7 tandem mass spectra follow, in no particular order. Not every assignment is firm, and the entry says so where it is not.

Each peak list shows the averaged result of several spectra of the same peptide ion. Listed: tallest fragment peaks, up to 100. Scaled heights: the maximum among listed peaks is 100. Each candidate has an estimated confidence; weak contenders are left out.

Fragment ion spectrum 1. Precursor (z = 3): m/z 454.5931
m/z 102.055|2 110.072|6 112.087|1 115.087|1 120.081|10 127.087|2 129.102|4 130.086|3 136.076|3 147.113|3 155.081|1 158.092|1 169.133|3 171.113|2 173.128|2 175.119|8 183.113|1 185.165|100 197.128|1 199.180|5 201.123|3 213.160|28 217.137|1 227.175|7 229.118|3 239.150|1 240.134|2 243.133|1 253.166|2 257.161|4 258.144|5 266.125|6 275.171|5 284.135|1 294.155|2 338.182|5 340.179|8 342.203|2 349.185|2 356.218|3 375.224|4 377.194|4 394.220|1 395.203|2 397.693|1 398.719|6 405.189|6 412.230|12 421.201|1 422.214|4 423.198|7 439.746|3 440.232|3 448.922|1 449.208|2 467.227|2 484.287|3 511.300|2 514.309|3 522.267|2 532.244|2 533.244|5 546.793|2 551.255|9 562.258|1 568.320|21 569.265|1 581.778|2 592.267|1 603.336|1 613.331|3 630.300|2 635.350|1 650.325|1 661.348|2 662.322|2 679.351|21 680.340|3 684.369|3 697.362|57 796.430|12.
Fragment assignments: 175.119 -> y1, 375.224 -> y6 2+, 439.746 -> y7 2+, 546.793 -> y9 2+, 484.287 -> b4, 613.331 -> b5, 684.369 -> b6, 158.092 -> y1-NH3, 514.309 -> y4-NH3, 253.166 -> b2-NH3, 127.087 -> b2-NH3 2+, 448.922 -> p-NH3 3+, 102.055 -> imm(E), 112.087 -> imm(R-NH3), 120.081 -> imm(F)
Leading candidate: LRVDEAFSLRR (fairly high, 90%)
Protein: Nitrogen assimilation regulatory protein nac (nac, Q47005)

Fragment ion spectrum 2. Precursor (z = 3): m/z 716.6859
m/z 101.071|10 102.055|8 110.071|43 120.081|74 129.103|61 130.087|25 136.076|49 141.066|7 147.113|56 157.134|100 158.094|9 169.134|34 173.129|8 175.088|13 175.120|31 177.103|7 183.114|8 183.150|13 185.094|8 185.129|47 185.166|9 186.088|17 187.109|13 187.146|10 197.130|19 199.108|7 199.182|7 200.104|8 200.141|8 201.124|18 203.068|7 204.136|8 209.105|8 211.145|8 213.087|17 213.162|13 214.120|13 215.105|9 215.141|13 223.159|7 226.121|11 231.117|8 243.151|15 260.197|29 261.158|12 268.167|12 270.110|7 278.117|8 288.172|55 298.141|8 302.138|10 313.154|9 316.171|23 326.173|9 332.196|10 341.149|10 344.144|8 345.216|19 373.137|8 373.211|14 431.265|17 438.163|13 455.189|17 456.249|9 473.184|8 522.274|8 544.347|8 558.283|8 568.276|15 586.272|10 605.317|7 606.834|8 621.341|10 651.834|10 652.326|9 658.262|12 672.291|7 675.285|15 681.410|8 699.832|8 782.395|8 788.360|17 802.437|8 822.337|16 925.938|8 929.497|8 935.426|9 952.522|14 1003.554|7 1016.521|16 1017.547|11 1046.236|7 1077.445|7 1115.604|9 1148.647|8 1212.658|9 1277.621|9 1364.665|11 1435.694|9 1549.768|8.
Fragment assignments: 147.113 -> y1, 261.158 -> y2, 332.196 -> y3, 431.265 -> y4, 544.347 -> y5, 681.410 -> y6, 929.497 -> y8, 1016.521 -> y9, 1115.604 -> y10, 1212.658 -> y11, 606.834 -> y11 2+, 211.145 -> b2, 326.173 -> b3, 129.103 -> y1-H2O, 130.087 -> y1-NH3, 243.151 -> y2-H2O, 456.249 -> y8-H2O 2+, 952.522 -> y9-CH4SO, 1148.647 -> y11-CH4SO, 183.150 -> a2, 270.110 -> PN[Deamidated]G internal, 341.149 -> PN[Deamidated]GA internal, 473.184 -> STM[Oxidation]H internal, 110.071 -> imm(H), 120.081 -> imm(F), 136.076 -> imm(Y)
Leading candidate: LPN[Deamidated]GAN[Deamidated]YGFPVSTM[Oxidation]HIVANK (high, 99%)
Protein: Glycine betaine/proline betaine-binding periplasmic protein (proX, P0AFM2)

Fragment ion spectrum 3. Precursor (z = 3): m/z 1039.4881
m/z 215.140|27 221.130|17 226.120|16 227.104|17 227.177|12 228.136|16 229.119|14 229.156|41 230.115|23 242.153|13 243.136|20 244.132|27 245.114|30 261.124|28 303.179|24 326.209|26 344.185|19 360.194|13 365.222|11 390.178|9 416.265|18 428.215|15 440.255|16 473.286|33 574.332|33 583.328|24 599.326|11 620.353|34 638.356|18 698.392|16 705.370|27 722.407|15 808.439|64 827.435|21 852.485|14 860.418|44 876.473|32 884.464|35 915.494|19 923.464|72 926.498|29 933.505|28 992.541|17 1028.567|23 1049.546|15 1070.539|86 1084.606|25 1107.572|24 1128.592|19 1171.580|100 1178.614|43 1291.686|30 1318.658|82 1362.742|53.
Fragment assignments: 303.179 -> y2, 416.265 -> y3, 473.286 -> y4, 574.332 -> y5, 808.439 -> y7, 923.464 -> y8, 1070.539 -> y9, 1171.580 -> y10, 1318.658 -> y11, 860.418 -> b6, 428.215 -> b3-H2O, 344.185 -> ETL internal
Leading candidate: MKWDWIFFDADETLFTFDSFTGLQR (fairly high, 90%)
Protein: Pyrimidine 5'-nucleotidase YjjG (yjjG, P0A8Y1)

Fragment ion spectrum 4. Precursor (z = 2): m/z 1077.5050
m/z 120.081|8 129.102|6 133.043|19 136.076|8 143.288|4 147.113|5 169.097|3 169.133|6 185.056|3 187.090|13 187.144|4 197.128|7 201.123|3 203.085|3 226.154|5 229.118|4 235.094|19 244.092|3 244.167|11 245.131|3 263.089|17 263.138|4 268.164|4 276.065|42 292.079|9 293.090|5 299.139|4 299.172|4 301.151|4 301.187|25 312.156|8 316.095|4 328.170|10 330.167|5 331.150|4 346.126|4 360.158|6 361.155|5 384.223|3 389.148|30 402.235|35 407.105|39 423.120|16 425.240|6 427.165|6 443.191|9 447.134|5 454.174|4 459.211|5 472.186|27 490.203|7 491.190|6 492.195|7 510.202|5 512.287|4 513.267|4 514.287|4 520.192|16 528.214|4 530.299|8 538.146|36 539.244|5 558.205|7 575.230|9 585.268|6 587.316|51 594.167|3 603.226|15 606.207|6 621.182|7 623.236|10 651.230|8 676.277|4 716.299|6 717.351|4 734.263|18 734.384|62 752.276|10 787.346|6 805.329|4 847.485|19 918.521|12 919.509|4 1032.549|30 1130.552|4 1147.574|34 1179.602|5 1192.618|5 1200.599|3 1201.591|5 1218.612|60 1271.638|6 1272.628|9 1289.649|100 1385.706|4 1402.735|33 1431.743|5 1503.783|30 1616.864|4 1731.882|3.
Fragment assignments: 147.113 -> y1, 244.167 -> y2, 301.187 -> y3, 402.235 -> y4, 530.299 -> y5, 587.316 -> y6, 734.384 -> y7, 1032.549 -> y10, 1147.574 -> y11, 1218.612 -> y12, 1289.649 -> y13, 1402.735 -> y14, 1503.783 -> y15, 1616.864 -> y16, 1731.882 -> y17, 263.089 -> b2, 423.120 -> b3, 538.146 -> b4, 651.230 -> b5, 752.276 -> b6, 129.102 -> y1-H2O, 226.154 -> y2-H2O, 384.223 -> y4-H2O, 512.287 -> y5-H2O, 513.267 -> y5-NH3, 717.351 -> y7-NH3, 1130.552 -> y11-NH3, 1200.599 -> y12-H2O, 1201.591 -> y12-NH3, 1271.638 -> y13-H2O, 1272.628 -> y13-NH3, 1385.706 -> y14-NH3, 734.263 -> b6-H2O, 235.094 -> a2, 623.236 -> a5, 201.123 -> DL-CO internal, 229.118 -> DL internal, 276.065 -> C[Carbamidomethyl]D internal, 292.079 -> MC[Carbamidomethyl] internal, 299.172 -> NAI internal, 312.156 -> DLT-H2O internal, 330.167 -> DLT internal, 389.148 -> C[Carbamidomethyl]DL internal, 407.105 -> MC[Carbamidomethyl]D internal, 490.203 -> C[Carbamidomethyl]DLT internal, 520.192 -> MC[Carbamidomethyl]DL internal, 120.081 -> imm(F), 133.043 -> imm(C(cam))
Leading candidate: MMC[Carbamidomethyl]DLTIAADNAIFGQTGPK (high, 99%)
Protein: 1,4-dihydroxy-2-naphthoyl-CoA synthase (menB, P0ABU0)

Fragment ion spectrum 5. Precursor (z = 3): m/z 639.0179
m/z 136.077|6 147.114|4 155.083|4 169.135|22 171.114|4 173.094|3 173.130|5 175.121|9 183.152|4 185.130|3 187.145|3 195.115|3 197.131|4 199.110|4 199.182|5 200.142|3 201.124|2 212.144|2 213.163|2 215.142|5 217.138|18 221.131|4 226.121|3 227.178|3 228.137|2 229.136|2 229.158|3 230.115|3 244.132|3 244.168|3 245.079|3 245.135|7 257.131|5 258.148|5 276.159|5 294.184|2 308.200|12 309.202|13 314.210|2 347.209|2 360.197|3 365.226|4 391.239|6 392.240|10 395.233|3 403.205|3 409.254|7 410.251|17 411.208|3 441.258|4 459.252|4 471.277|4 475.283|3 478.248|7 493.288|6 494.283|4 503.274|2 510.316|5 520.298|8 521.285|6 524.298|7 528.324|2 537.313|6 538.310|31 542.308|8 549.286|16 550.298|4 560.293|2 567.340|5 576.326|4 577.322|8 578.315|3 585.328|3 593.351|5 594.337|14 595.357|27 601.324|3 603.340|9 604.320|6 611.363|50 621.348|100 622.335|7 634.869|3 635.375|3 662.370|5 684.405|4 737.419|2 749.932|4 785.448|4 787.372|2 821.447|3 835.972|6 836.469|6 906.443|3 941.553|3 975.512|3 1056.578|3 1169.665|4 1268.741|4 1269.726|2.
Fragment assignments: 147.114 -> y1, 276.159 -> y2, 601.324 -> y5, 941.553 -> y8, 471.277 -> y8 2+, 1056.578 -> y9, 1169.665 -> y10, 585.328 -> y10 2+, 1268.741 -> y11, 634.869 -> y11 2+, 684.405 -> y12 2+, 749.932 -> y13 2+, 785.448 -> y14 2+, 835.972 -> y15 2+, 245.135 -> b2, 258.148 -> y2-H2O, 576.326 -> y10-H2O 2+, 217.138 -> a2, 635.375 -> y11 2+ 13C, 836.469 -> y15 2+ 13C, 1269.726 -> y11 13C
Leading candidate: LMTAMVVLDARLPLDEK (fairly high, 90%)
Protein: D-alanyl-D-alanine endopeptidase (pbpG, P0AFI5)

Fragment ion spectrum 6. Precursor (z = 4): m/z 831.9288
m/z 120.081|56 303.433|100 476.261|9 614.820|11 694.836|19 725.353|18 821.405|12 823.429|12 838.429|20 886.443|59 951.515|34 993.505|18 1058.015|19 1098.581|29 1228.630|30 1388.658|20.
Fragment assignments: 1228.630 -> y11, 614.820 -> y11 2+, 1388.658 -> y12, 694.836 -> y12 2+, 886.443 -> y16 2+, 725.353 -> b7, 838.429 -> b8, 951.515 -> b9, 1098.581 -> b10, 821.405 -> b8-NH3, 120.081 -> imm(F)
Leading candidate: LPLDDNGILFIENVGNLVC[Carbamidomethyl]PASFDLGEKHK (low, 60%) or another sequence or form (low, 40%)

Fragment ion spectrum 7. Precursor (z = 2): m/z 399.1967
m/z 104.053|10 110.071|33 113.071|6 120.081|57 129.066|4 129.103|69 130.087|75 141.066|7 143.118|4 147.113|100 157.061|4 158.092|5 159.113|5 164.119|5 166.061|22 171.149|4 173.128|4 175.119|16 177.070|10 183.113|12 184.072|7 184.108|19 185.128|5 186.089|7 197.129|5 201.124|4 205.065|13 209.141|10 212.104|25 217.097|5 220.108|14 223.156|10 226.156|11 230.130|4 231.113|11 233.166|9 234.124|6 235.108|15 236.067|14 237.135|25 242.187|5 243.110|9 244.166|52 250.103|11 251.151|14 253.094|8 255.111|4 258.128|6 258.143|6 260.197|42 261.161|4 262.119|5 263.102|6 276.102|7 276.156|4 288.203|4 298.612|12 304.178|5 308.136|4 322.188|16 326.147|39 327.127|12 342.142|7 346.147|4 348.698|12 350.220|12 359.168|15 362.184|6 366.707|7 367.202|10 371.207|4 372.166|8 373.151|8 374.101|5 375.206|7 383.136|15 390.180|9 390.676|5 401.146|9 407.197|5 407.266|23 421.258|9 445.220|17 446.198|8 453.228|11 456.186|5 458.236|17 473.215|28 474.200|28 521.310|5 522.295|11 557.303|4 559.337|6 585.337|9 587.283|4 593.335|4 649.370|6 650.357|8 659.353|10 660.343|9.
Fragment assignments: 147.113 -> y1, 260.197 -> y2, 407.266 -> y3, 522.295 -> y4, 593.335 -> y5, 650.357 -> y6, 205.065 -> b2, 276.102 -> b3, 129.103 -> y1-H2O, 130.087 -> y1-NH3, 242.187 -> y2-H2O, 141.066 -> b2-CH4SO, 212.104 -> b3-CH4SO, 327.127 -> b4-CH4SO, 374.101 -> b4-NH3, 474.200 -> b5-CH4SO, 587.283 -> b6-CH4SO, 177.070 -> a2, 367.202 -> p-CH4SO 2+, 104.053 -> imm(M), 120.081 -> imm(F)
Leading candidate: M[Oxidation]GAN[Deamidated]FLK (high, 99%)
Protein: Elongation factor G (fusA, P0A6M8)

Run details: The sample originates from Escherichia coli. Ions fragmented via HCD.